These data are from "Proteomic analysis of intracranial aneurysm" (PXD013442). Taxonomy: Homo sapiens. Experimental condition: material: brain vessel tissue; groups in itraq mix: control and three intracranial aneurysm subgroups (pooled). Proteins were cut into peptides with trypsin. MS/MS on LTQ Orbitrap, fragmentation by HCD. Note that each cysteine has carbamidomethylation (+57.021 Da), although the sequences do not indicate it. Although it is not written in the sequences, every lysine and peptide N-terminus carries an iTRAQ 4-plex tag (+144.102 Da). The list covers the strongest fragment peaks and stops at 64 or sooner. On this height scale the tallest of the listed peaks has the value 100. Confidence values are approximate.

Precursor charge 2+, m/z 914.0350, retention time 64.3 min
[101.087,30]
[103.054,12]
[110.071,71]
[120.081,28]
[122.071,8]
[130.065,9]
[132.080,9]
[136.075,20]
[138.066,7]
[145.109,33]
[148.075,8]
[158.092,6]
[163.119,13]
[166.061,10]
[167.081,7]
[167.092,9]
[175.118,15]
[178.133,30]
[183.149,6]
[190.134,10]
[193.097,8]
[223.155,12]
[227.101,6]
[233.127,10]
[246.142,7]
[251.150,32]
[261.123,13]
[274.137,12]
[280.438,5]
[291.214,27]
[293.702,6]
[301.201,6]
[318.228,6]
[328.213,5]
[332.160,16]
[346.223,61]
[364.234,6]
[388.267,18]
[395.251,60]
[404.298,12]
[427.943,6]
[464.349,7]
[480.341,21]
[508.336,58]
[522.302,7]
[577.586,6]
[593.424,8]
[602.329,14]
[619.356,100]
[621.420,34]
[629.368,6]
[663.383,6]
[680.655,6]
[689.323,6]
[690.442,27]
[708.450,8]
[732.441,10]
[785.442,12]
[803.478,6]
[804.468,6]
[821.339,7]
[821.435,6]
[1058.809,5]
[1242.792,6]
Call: IHLISTQSAIPYALR, confident
Bonds covered: 10 of 14 | Organism: Homo sapiens | Residues whose order the peaks leave open: T6-S8, Y12-L14
Marked peaks:
[101.087,30] = unassigned
[103.054,12] = unassigned
[110.071,71] = imm. H
[120.081,28] = unassigned
[122.071,8] = unassigned
[130.065,9] = unassigned
[132.080,9] = unassigned
[136.075,20] = imm. Y
[138.066,7] = unassigned
[145.109,33] = whole tag
[148.075,8] = unassigned
[158.092,6] = y1-NH3
[163.119,13] = unassigned
[166.061,10] = unassigned
[167.081,7] = unassigned
[167.092,9] = unassigned
[175.118,15] = y1
[178.133,30] = unassigned
[183.149,6] = unassigned
[190.134,10] = unassigned
[193.097,8] = unassigned
[223.155,12] = int HL-CO
[227.101,6] = unassigned
[233.127,10] = int PY-CO
[246.142,7] = unassigned
[251.150,32] = int HL
[261.123,13] = int PY
[274.137,12] = unassigned
[280.438,5] = unassigned
[291.214,27] = unassigned
[293.702,6] = unassigned
[301.201,6] = unassigned
[318.228,6] = unassigned
[328.213,5] = unassigned
[332.160,16] = int PYA
[346.223,61] = unassigned
[364.234,6] = int HLI
[388.267,18] = unassigned
[395.251,60] = b2
[404.298,12] = unassigned
[427.943,6] = unassigned
[464.349,7] = unassigned
[480.341,21] = a3
[508.336,58] = b3
[522.302,7] = y4
[577.586,6] = unassigned
[593.424,8] = a4
[602.329,14] = y5-NH3
[619.356,100] = y5
[621.420,34] = b4
[629.368,6] = unassigned
[663.383,6] = unassigned
[680.655,6] = unassigned
[689.323,6] = unassigned
[690.442,27] = b5-H2O
[708.450,8] = b5
[732.441,10] = y6
[785.442,12] = y14²⁺
[803.478,6] = y7
[804.468,6] = unassigned
[821.339,7] = unassigned
[821.435,6] = unassigned
[1058.809,5] = unassigned
[1242.792,6] = unassigned